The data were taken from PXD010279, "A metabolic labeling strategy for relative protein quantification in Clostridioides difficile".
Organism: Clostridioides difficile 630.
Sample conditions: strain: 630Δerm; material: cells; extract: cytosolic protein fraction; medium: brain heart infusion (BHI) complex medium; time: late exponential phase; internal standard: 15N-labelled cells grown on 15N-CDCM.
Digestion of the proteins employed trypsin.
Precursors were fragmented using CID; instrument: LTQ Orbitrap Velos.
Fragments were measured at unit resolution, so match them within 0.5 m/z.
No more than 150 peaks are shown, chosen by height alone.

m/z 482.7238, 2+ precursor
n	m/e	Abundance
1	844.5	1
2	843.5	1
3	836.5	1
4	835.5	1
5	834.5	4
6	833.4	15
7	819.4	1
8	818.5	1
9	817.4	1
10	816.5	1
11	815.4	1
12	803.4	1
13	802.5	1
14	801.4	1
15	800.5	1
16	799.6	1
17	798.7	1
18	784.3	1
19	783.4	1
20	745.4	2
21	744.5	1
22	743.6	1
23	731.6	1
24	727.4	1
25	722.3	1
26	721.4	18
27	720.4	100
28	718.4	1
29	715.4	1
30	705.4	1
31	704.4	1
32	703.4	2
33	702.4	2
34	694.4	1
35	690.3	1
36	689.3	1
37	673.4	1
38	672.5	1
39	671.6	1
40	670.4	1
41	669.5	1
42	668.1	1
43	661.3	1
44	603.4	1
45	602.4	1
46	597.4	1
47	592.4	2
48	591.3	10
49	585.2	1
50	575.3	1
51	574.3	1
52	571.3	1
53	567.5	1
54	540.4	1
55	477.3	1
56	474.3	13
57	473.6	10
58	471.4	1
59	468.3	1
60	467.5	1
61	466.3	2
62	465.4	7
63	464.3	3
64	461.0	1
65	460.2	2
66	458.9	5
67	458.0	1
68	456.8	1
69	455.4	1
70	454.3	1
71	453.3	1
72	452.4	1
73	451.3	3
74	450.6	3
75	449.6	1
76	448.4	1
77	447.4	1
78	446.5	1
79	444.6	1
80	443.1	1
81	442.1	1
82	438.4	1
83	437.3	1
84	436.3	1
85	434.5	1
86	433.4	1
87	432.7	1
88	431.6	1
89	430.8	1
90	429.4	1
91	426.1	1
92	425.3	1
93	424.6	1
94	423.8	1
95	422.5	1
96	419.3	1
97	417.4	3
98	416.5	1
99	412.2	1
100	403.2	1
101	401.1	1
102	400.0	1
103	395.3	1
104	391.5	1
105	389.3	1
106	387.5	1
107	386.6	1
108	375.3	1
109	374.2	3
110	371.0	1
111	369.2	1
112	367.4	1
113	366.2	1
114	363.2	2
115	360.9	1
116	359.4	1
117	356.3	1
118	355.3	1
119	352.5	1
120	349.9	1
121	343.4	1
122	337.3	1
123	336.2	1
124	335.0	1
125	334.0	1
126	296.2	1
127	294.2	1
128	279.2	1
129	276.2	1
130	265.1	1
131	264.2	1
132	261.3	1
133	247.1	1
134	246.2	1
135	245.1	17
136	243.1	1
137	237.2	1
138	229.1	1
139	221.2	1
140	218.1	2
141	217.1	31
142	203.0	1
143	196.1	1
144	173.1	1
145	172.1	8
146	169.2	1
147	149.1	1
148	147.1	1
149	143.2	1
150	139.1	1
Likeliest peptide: MIENNSEK [very strong, 99%]
Modified residues: none; Chemical formula: C38H65N11O16S; Monoisotopic mass: 963.4331 Da; Error: -0.1 ppm; Explained intensity: 69%; Bond coverage: 3 of 7; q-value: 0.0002
Fragment matches: a2+ 217.1, b2+ 245.1, b3+ 374.2, b3+ 13C 375.3, y7++ 417.4, prec-H2O++ 473.6, y5+ 591.3, y5+ 13C 592.4, y6-H2O+ 702.4, y6+ 720.4, y6+ 13C 721.4, y7+ 833.4, y7+ 13C 834.5